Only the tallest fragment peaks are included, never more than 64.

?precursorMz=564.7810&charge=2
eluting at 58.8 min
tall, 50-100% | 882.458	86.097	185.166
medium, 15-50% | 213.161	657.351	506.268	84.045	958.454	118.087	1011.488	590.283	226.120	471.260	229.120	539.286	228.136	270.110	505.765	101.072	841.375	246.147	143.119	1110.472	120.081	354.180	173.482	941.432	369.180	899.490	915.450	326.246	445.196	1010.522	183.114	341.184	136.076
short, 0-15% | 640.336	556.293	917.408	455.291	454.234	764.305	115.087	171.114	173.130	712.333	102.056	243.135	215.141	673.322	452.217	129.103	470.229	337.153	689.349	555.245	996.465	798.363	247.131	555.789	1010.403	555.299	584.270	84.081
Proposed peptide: GLPGDVTNQEV
Confidence in the match: confident, 99%
Elemental formula: C47H77N13O19; Theoretical neutral mass: 1127.5459 Da; Precursor mass error: +1.4 ppm; Explained intensity: 37%; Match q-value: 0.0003; Species: Homo sapiens; Order taken from the database: G1-L2, P3-D5, N8-Q9
Fragment ions: 118.087 = y1; 247.131 = y2; 590.283 = y5; 689.349 = y6; 958.454 = y9; 171.114 = b2; 539.286 = b6; 640.336 = b7; 1011.488 = b10; 229.120 = y2-H2O; 941.432 = y9-NH3; 143.119 = a2; 270.110 = PGD internal; 369.180 = PGDV internal; 470.229 = PGDVT internal; 584.270 = PGDVTN internal; 84.045 = Imm-E-H2O; 86.097 = Imm-L/I; 101.072 = Imm-Q; 102.056 = Imm-E
Another precursor seems to contribute: VILESDPQQV (2+, m/z 564.30): 213.161 = b2; 246.147 = y2; 326.246 = b3; 455.291 = b4; 471.260 = y4; 657.351 = b6; 673.322 = y6; 882.458 = b8; 915.450 = y8; 1010.522 = b9

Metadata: Organism(s): Homo sapiens. Experimental condition: run type: fraction series; strain: SK-N-MC expressing HLA-A*02:01; material: cells; health: Ewing sarcoma; treatment: untreated; extract: HLA class I peptides (bb7.2 immunoprecipitation); fraction: 5. These are peptides measured without any protease digest. Run on Orbitrap Fusion.